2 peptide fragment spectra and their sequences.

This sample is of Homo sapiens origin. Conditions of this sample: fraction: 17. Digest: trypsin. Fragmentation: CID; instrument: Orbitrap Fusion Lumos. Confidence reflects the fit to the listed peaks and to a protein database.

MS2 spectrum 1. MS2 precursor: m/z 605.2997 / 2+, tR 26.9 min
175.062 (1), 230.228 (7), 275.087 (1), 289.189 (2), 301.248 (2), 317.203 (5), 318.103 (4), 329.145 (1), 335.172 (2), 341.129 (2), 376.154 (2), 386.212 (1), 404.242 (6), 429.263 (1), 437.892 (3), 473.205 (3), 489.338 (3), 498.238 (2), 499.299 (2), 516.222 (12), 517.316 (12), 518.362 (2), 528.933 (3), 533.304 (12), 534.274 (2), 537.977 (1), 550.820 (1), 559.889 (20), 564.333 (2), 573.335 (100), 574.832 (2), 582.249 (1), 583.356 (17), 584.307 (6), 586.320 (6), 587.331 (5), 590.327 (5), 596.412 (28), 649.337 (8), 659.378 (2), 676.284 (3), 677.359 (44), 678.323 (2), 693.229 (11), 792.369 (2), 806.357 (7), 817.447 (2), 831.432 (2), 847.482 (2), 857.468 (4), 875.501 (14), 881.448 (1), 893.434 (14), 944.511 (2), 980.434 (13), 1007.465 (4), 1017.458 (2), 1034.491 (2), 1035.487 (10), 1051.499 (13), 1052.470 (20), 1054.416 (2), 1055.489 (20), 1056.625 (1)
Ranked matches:
* (tmt)-SSLC(cam)PTC(cam)R, high, 99%
Mass error: +0.3 ppm | Matched intensity: 22% | Backbone bonds with an ion: 5 of 7 | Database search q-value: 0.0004
Explained peaks:
mz,ion
317.20,b1
386.21,b2-H2O
404.24,b2
489.34,a3
499.30,b3-H2O
516.22,y4-NH3
517.32,b3
677.36,b4
806.36,y6
857.47,b6-H2O
1017.46,b7-H2O
1035.49,b7

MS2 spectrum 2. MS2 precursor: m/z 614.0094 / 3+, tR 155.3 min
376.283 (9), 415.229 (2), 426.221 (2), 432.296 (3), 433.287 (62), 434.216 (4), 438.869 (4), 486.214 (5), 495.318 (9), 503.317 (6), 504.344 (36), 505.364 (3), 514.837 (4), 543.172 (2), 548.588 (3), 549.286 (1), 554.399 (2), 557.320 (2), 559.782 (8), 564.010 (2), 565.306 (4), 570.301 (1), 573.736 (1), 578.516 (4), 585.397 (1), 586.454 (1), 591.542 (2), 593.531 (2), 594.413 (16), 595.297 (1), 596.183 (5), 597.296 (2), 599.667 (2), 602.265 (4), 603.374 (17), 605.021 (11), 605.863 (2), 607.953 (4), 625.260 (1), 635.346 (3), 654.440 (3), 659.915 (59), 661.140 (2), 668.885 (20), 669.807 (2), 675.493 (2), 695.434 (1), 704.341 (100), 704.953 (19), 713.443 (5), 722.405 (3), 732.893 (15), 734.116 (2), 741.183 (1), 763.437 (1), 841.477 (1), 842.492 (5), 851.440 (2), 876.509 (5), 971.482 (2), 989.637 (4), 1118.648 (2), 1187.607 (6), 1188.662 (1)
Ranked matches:
* (tmt)-MTIGMLIESMAGK(tmt), high, 99%
Mass error: -0.5 ppm | Matched intensity: 25% | Backbone bonds with an ion: 7 of 12 | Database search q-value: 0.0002
Explained peaks:
mz,ion
376.28,y1
426.22,y6^2+
433.29,y2
504.34,y3
557.32,b3-H2O
722.41,y5
763.44,b5
851.44,y6
876.51,b6
1118.65,b8
1187.61,b9-H2O